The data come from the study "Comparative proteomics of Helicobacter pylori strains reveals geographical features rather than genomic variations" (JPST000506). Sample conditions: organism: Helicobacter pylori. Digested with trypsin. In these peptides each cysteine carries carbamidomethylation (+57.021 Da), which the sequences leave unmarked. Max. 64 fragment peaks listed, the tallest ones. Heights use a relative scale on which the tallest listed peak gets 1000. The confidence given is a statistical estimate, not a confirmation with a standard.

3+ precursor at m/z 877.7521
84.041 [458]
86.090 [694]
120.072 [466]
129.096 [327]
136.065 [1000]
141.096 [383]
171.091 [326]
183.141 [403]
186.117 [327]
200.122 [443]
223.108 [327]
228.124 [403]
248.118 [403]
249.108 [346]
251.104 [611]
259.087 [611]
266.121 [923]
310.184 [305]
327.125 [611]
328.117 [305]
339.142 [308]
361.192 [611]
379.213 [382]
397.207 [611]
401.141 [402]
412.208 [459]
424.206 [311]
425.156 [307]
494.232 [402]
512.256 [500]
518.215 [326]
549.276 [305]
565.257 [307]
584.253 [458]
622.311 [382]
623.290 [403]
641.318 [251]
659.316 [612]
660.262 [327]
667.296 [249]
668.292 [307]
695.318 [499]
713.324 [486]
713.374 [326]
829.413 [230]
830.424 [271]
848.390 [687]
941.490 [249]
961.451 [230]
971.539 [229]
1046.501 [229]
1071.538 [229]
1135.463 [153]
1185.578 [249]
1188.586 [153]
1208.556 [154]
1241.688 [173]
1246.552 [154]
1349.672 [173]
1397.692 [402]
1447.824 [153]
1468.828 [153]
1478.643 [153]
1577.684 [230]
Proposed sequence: HQLSSCYIGSTPDNIEGIFDSYK
How sure: very strong
Runners-up: none
Mods: only the fixed ones
Calculated mass: 2630.1959 Da
Precursor error: +14.7 ppm
Bonds covered: 12 of 22
Source protein: Ribonucleoside-diphosphate reductase subunit alpha (nrdA, P55982)
Observed mass: 2630.234 Da
Residues whose order the peaks leave open: H1-Q2, S4-C6, Y7-G9, S10-T11, P12-D13, I15-E16, G17-I18, Y22-K23
Interpreted peaks: 310.184 is y2 | 397.207 is y3 | 512.256 is y4 | 659.316 is y5 | 829.413 is y7 | 1071.538 is y9 | 1185.578 is y10 | 1397.692 is y12 | 266.121 is b2 | 379.213 is b3 | 713.324 is b6 | 1046.501 is b9 | 494.232 is y4-H2O | 641.318 is y5-H2O | 248.118 is b2-H2O | 249.108 is b2-NH3 | 361.192 is b3-H2O | 695.318 is b6-H2O